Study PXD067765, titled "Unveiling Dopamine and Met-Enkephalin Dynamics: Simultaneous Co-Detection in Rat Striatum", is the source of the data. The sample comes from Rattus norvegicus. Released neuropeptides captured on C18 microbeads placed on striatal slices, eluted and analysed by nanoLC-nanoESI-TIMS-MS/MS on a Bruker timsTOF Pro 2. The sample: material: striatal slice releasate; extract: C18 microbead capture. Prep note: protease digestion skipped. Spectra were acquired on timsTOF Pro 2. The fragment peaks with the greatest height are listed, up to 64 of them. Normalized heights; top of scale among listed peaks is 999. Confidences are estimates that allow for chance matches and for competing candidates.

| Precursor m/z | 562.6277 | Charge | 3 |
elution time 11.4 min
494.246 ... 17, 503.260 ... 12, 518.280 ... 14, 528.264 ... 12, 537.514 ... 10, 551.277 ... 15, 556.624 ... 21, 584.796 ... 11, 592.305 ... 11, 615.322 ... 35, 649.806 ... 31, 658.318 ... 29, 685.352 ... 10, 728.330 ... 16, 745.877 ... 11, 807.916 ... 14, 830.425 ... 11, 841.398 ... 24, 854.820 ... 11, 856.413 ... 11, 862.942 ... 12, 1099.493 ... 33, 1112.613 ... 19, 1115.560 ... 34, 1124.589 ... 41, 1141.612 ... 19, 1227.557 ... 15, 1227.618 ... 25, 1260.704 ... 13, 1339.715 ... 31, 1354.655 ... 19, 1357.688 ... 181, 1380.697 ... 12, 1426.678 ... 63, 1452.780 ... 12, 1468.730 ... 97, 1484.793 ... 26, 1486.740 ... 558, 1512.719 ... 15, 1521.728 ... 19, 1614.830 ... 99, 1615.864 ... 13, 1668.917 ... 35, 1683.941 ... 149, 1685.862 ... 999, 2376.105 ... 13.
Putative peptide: AKEELERQAQDQIK (high)
Modifications: none; Chemical formula: C70H120N22O26; Precursor mass error: -7.8 ppm; Backbone bonds with an ion: 9 of 13; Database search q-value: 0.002; Taxon: Rattus norvegicus; Neutral mass: 1684.861 Da; Residues whose order the peaks leave open: E4-L5, E6-R7, Q8-A9, I13-K14
Interpreted peaks:
494.246 ... 17 unknown, 503.260 ... 12 unknown, 518.280 ... 14 unknown, 528.264 ... 12 b9++, 537.514 ... 10 unknown, 551.277 ... 15 unknown, 556.624 ... 21 parent-H2O+++, 584.796 ... 11 unknown, 592.305 ... 11 b10++, 615.322 ... 35 unknown, 649.806 ... 31 b11++, 658.318 ... 29 unknown, 685.352 ... 10 y6-NH3, 728.330 ... 16 unknown, 745.877 ... 11 unknown, 807.916 ... 14 y13++, 830.425 ... 11 y7, 841.398 ... 24 unknown, 854.820 ... 11 unknown, 856.413 ... 11 unknown, 862.942 ... 12 unknown, 1099.493 ... 33 unknown, 1112.613 ... 19 unknown, 1115.560 ... 34 y9, 1124.589 ... 41 unknown, 1141.612 ... 19 unknown, 1227.557 ... 15 unknown, 1227.618 ... 25 unknown, 1260.704 ... 13 unknown, 1339.715 ... 31 y11-H2O, 1354.655 ... 19 unknown, 1357.688 ... 181 y11, 1380.697 ... 12 unknown, 1426.678 ... 63 b12, 1452.780 ... 12 unknown, 1468.730 ... 97 y12-H2O, 1484.793 ... 26 unknown, 1486.740 ... 558 y12, 1512.719 ... 15 unknown, 1521.728 ... 19 b13-H2O, 1614.830 ... 99 y13, 1615.864 ... 13 unknown, 1668.917 ... 35 unknown, 1683.941 ... 149 unknown, 1685.862 ... 999 parent, 2376.105 ... 13 unknown.